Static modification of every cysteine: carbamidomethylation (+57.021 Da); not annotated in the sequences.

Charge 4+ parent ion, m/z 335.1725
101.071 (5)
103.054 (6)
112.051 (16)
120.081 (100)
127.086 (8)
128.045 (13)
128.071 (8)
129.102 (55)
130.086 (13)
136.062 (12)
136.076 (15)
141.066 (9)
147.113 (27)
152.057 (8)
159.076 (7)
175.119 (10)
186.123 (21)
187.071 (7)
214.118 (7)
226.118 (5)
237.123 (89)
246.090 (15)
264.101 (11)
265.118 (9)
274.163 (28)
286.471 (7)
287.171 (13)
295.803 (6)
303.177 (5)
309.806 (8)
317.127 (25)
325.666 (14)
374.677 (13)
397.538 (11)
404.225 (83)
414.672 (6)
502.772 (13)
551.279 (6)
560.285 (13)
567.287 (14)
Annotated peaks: y1 +K at 147.11, y8(2+) at 502.77, y9(2+) +D at 560.29, y10(3+) +A at 397.54, y1-18 at 129.10, y1-17 at 130.09, y9-18(2+) at 551.28, Imm-Q at 101.07, Imm-F at 120.08
Peptide matches:
  FADTQKDKEQK	0.90
PTMs: none
Calculated mass: 1336.6623 Da

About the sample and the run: Material from Homo sapiens was analysed. The digest was prepared with trypsin. Frag. method: HCD.